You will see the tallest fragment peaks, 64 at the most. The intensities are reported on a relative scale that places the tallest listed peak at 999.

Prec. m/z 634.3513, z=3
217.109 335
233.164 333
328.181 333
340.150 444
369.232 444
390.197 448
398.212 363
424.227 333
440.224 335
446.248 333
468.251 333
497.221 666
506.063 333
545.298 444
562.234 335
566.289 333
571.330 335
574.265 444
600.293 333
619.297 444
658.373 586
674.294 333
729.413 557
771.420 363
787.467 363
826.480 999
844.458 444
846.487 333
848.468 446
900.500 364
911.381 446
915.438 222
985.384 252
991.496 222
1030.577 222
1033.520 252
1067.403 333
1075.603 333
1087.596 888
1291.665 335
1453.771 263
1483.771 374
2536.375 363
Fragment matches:
545.298  y5
729.413  y7 +AI
826.480  y8 +P
1030.577  y10 +GF
1087.596  y11 +G
900.500  y19++
658.373  b7
Hits:
1) TATIIASGVGGFPAIAEAVR | probable
PTMs: none
Formula: C85H141N23O26
Mass error: -5.1 ppm
Bonds covered: 7 of 19
Neutral mass: 1900.032 Da

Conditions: Sample conditions: organism: marine sediment microbial community; material: marine sediment proteome. The enzyme used for digestion was trypsin. Spectra were acquired on TripleTOF 5600.